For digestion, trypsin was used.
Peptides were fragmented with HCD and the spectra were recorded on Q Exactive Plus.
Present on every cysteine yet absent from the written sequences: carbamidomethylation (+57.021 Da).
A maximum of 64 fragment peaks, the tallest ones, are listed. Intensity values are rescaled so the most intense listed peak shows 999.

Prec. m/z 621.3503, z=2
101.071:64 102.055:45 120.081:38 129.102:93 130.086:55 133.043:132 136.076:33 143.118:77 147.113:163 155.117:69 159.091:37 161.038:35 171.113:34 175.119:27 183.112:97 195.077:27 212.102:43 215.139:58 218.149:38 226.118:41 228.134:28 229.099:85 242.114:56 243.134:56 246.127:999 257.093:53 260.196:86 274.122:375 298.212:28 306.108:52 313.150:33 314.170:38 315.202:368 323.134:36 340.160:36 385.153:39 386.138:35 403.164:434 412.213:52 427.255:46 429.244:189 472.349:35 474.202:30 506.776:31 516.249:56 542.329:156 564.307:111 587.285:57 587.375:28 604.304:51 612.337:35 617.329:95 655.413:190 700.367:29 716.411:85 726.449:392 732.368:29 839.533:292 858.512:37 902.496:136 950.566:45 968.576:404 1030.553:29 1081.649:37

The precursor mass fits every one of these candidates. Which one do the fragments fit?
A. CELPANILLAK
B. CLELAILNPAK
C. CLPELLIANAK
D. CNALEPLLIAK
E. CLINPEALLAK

Candidate B, CLELAILNPAK. Matched b and y ion counts: 5 for A, 15 for B, 6 for C, 3 for D and 5 for E.

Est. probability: 99%
Ion assignments: 147.113 (y1+) | 218.149 (y2+) | 315.202 (y3+) | 429.244 (y4+) | 542.329 (y5+) | 655.413 (y6+) | 726.449 (y7+) | 839.533 (y8+) | 968.576 (y9+) | 1081.649 (y10+) | 274.122 (b2+) | 403.164 (b3+) | 516.249 (b4+) | 587.285 (b5+) | 700.367 (b6+) | 129.102 (y1-H2O+) | 130.086 (y1-NH3+) | 950.566 (y9-H2O+) | 385.153 (b3-H2O+) | 133.043 (a1+) | 246.127 (a2+) | 612.337 (parent-H2O++) | 212.102 (internal NP) | 215.139 (internal LE-CO) | 228.134 (internal LN) | 243.134 (internal LE) | 298.212 (internal LAI) | 314.170 (internal ELA) | 427.255 (internal LELA) | 102.055 (Imm-E)